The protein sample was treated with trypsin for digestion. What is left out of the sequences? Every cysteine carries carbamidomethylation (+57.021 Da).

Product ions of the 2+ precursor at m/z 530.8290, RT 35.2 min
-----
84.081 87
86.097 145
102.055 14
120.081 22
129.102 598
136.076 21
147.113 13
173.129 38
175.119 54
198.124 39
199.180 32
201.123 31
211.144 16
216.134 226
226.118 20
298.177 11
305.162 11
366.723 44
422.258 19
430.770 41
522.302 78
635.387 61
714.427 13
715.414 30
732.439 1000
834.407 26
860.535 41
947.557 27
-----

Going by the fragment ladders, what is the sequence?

In neutral form, the 2+ precursor at m/z 530.8290 has a mass of 1059.643 Da.

y ions read from the C-terminal end; the starting point is water plus a proton (19.018):
y1 175.119: +156.101 = R
y? 522.302: +347.183 = a stretch that the mass alone does not identify
y? 635.387: +113.085 = L/I
y? 732.439: +97.052 = P
y? 860.535: +128.096 = K
y? 947.557: +87.022 = S
Difference between MH+ and the last y ion: 113.09 = L/I

Result: LSKPL[gap 347.183]R, incomplete where a mass is shown. Each L may be isoleucine.

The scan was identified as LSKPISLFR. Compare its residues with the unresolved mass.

SLF weighs 347.185, for the gap of 347.183.
The peptide's calculated mass is 1059.644 Da.

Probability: 0.99
Labelled peaks:
Imm-K-NH3 84.08
Imm-L/I 86.10
Imm-F 120.08
a2 173.13
y1 175.12
internal SK-H2O 198.12
b2 201.12
internal PI 211.14
internal SK 216.13
internal PIS 298.18
y2-NH3 305.16
y6++ 366.72
y7-NH3++ 422.26
y7++ 430.77
y4 522.30
y5 635.39
y6-H2O 714.43
y6-NH3 715.41
y6 732.44
y7 860.54
y8 947.56